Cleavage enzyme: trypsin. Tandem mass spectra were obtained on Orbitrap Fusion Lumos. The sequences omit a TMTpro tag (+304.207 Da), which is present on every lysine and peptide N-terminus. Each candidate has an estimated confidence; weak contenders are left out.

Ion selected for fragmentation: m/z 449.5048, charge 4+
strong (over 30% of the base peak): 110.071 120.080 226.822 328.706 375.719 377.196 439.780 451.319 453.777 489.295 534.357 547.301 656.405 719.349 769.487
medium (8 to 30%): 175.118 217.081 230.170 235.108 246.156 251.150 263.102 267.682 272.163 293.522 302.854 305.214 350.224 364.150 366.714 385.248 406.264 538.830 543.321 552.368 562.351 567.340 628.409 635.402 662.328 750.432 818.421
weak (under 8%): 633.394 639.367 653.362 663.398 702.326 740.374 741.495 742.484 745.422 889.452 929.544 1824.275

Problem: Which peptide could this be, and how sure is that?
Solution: THLLHAVGN[+0.9840]GIMAR (prob. 99%)

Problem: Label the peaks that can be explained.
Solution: 110.071 (H immonium); 175.118 (y1); 246.156 (y2); 251.150 (internal-HL); 272.163 (b2^2); 302.854 (b5^3); 305.214 (whole tag); 328.706 (b3^2); 377.196 (y3); 385.248 (b4^2); 406.264 (b1); 453.777 (b5^2); 489.295 (b6^2); 538.830 (b7^2); 543.321 (b2); 547.301 (y5); 567.340 (b8^2); 628.409 (a3); 653.362 (b10^2); 656.405 (b3); 662.328 (y6); 702.326 (y7-NH3); 719.349 (y7); 741.495 (a4); 769.487 (b4); 818.421 (y8); 889.452 (y9)

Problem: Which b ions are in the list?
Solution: b1, b2, b3, b4, b5, b6, b7, b8 and b10.

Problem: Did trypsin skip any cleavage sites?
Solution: Missed sites: 0.